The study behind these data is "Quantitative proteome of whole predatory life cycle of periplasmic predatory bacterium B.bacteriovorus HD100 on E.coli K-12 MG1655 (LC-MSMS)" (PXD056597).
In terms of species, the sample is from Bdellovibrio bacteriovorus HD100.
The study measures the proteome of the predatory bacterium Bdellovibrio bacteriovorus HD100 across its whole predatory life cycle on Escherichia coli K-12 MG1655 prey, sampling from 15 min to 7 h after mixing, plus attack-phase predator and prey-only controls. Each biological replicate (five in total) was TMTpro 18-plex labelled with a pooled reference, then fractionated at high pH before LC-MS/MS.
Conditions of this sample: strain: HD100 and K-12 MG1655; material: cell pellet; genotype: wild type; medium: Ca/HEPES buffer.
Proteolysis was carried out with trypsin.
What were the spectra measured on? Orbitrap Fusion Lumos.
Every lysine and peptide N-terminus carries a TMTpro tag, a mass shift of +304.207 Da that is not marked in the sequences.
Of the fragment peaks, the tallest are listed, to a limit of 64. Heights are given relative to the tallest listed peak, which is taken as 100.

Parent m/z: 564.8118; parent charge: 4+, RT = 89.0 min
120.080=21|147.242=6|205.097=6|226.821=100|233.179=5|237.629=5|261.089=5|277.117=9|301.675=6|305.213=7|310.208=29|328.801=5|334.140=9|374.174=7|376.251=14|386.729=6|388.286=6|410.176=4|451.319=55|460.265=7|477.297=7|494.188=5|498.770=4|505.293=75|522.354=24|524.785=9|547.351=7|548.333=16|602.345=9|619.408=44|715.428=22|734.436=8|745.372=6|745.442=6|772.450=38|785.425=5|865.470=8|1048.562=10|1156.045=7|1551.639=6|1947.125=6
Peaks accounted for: 120.080 is imm(F) | 205.097 is int. GF | 261.089 is int. EM | 277.117 is int. FE | 305.213 is cleaved tag | 310.208 is y3^2+ | 334.140 is int. GFE | 374.174 is int. EMI | 376.251 is b1 | 451.319 is y1 | 477.297 is a2 | 505.293 is b2 | 522.354 is y2 | 602.345 is b3 | 619.408 is y3 | 715.428 is b4 | 734.436 is y4 | 772.450 is b5 | 865.470 is y5 | 1048.562 is b7
Possible peptides: {"AEPLGFEMIVMDPAK": "99%"}
Modified residues: only the fixed ones; Chemical formula: C90[13C]14H168N18[15N]4O28S2; Theoretical neutral mass: 2255.2191 Da; Precursor mass error: -0.4 ppm; Matched intensity: 64%; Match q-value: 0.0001; Protein match: Glycine dehydrogenase (decarboxylating) (gcvP, Q6MPZ6); Location: 189-203; Observed mass: 2255.218 Da; Stretches of unproven order: F6-E7, M8-V10